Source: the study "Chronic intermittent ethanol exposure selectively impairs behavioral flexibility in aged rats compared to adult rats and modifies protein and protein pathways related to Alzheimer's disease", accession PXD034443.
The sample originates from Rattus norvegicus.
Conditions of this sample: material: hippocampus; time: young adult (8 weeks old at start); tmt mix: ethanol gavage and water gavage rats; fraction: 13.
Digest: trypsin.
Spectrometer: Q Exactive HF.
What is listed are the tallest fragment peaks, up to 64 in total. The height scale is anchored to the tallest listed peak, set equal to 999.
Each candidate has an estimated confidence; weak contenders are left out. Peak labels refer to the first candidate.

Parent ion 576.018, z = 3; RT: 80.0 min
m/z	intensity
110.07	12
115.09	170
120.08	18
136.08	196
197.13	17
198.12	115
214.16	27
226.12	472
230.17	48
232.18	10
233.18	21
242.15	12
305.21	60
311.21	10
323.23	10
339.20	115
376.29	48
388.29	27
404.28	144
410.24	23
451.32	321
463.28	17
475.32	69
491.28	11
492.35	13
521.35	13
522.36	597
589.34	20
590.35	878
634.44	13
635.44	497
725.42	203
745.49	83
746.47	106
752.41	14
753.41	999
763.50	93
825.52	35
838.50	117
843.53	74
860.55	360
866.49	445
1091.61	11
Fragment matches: 451.32: y1 +K(tmtpro), 522.36: y2 +A, 635.44: y3 +L, 763.50: y4 +Q, 860.55: y5 +P, 404.28: b1 +(tmtpro)-V, 475.32: b2 +A, 590.35: b3 +D, 753.41: b4 +Y, 866.49: b5 +I, 1091.61: b7 +PQ, 745.49: y4-18, 746.47: y4-17, 843.53: y5-17, 376.29: a1, 725.42: a4, 838.50: a5, 198.12: internal PQ-28, 214.16: internal QL-28, 226.12: internal PQ, 242.15: internal QL, 339.20: internal IPQ, 410.24: internal PQLA, 136.08: immonium Y, 305.21: whole tag
Proposed sequence: (tmtpro)-VADYIPQLAK(tmtpro)
ID confidence: high
Calculated mass: 1725.0322 Da; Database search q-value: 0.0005; From protein: Glutaminase kidney isoform, mitochondrial (Gls, P13264); Location: 251-260; Species: Rattus norvegicus; Measured neutral mass: 1725.032 Da; Residues whose order the peaks leave open: none